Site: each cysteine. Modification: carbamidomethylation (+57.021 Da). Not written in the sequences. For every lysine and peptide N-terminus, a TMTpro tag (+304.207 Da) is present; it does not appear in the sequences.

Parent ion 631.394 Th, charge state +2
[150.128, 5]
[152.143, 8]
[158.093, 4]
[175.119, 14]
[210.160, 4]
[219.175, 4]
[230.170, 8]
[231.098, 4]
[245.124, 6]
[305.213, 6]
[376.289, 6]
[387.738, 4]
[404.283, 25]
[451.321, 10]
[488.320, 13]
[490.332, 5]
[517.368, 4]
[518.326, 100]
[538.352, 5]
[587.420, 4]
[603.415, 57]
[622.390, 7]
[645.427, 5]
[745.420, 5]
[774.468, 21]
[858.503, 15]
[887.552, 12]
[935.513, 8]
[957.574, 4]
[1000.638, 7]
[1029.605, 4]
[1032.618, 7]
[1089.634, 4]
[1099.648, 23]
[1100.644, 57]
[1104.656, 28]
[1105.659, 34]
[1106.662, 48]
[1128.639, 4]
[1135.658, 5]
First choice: VLQELLSR
Estimated confidence: confident, 99%
Modified residues: only the fixed ones | Elemental formula: C50[13C]7H101N13[15N]2O16 | Theoretical neutral mass: 1260.7726 Da | Matched intensity: 26% | Taxon: Mus musculus | Measured neutral mass: 1260.773 Da | Termini: one end was not made by the enzyme | Order not fixed by the main ion series: none
Peak identities: 404.283 b1 | 774.468 b4 | 858.503 y7 | 175.119 y1 | 488.320 y4 | 887.552 b5 | 1000.638 b6 | 622.390 precursor-H2O(2+) | 305.213 whole tag | 245.124 y2-NH3 | 376.289 a1 | 645.427 b3 | 745.420 y6 | 517.368 b2 | 158.093 y1-NH3

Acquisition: Organism: Mus musculus. Conditions of this sample: extract: streptavidin-enriched biotinylated proteins; fraction: fraction 8. Proteins were digested with trypsin. The technique used to fragment the peptides was HCD.